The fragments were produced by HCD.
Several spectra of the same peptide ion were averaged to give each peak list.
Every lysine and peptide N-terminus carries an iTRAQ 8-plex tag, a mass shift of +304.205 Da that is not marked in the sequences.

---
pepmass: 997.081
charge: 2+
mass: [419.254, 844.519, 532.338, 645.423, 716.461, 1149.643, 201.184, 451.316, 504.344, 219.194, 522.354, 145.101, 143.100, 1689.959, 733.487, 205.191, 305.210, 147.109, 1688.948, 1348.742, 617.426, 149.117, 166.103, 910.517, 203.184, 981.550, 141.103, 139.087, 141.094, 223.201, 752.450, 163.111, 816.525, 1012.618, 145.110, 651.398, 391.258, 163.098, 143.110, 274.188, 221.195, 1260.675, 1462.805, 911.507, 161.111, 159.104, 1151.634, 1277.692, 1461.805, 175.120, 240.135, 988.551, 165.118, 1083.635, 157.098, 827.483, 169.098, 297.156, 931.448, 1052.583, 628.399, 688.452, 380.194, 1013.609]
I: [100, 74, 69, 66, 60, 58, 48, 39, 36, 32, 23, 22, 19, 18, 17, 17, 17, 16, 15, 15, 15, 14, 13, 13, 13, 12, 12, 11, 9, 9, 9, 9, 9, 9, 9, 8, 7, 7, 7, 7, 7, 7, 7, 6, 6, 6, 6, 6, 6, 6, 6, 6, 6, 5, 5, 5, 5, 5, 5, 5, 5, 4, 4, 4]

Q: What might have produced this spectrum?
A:
#1 NLLAQPAAGTTEAK, 99%

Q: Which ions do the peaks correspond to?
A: 451.316 (y1); 522.354 (y2); 651.398 (y3); 752.450 (y4); 910.517 (y6); 981.550 (y7); 1052.583 (y8); 1149.643 (y9); 1277.692 (y10); 1348.742 (y11); 1461.805 (y12); 419.254 (b1); 532.338 (b2); 645.423 (b3); 716.461 (b4); 844.519 (b5); 1012.618 (b7); 1083.635 (b8); 1260.675 (y10-NH3); 628.399 (b3-NH3); 827.483 (b5-NH3); 391.258 (a1); 504.344 (a2); 617.426 (a3); 816.525 (a5); 988.551 (parent-NH3^2); 141.103 (int. PA-CO); 169.098 (int. PA); 240.135 (int. PAA); 297.156 (int. AQP); 305.210 (intact tag); 911.507 (y6 isotope); 1013.609 (b7 isotope); 1462.805 (y12 isotope)